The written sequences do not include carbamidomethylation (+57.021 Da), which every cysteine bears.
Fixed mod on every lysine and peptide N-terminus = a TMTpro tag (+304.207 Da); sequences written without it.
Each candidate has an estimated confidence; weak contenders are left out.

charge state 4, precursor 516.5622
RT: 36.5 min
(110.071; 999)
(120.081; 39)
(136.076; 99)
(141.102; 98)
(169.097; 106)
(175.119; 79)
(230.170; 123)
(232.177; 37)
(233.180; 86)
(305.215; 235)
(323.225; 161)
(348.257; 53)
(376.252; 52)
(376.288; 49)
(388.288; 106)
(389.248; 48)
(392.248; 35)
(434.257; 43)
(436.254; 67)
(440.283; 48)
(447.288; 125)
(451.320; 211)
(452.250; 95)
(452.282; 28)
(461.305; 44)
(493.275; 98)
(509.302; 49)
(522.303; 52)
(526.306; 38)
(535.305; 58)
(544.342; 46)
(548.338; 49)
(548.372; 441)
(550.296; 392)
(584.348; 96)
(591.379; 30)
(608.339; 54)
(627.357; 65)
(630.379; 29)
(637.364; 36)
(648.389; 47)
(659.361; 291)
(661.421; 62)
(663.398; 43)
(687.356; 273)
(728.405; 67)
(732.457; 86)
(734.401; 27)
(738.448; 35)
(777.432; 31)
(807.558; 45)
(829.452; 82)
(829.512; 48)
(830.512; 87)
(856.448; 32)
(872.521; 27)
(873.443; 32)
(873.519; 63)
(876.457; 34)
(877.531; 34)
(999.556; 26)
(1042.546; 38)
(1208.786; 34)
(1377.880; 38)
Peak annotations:
451.320 y1+ +K
548.372 y2+ +P
663.398 y3+ +D
1208.786 y5+ +LK
436.254 b1+ +M
493.275 b2+ +G
550.296 b3+ +G
687.356 b4+ +H
522.303 a3+
659.361 a4+
141.102 internal-PA-CO
169.097 internal-PA
548.338 internal-KD
661.421 internal-LKD
732.457 internal-ALKD
829.512 internal-PALKD
110.071 imm. H
305.215 intact tag
First choice: MGGHPALKDPK (confident, 99%)
Backbone bonds with an ion: 8 of 10
Order not fixed by the main ion series: P5-A6, L7-K8

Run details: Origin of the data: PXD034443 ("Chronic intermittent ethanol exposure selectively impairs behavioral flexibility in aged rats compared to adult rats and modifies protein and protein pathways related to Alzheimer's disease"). The sample originates from Rattus norvegicus. The sample: material: hippocampus; time: aged (70 weeks old at start); tmt mix: ethanol gavage and water gavage rats; fraction: 14. Proteolysis was carried out with trypsin. MS instrument: Q Exactive HF.